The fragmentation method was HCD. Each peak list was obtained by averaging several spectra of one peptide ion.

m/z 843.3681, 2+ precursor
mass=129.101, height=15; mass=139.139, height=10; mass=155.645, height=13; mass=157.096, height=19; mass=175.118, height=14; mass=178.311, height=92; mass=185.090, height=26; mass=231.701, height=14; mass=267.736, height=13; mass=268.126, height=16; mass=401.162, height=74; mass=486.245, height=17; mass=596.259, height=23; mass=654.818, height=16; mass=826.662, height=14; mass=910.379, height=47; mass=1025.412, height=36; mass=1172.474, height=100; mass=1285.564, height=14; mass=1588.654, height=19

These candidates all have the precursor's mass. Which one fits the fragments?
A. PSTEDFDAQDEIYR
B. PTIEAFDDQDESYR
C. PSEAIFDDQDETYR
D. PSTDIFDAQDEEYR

Option: D; peptide: PSTDIFDAQDEEYR. Count of matched b and y ions: 3 for A, 2 for B, 3 for C and 9 for D.

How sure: very strong
Fragment matches: 175.118 y1 | 596.259 y4 | 910.379 y7 | 1025.412 y8 | 1172.474 y9 | 1285.564 y10 | 1588.654 y13 | 185.090 b2 | 401.162 b4 | 268.126 b3-H2O | 157.096 a2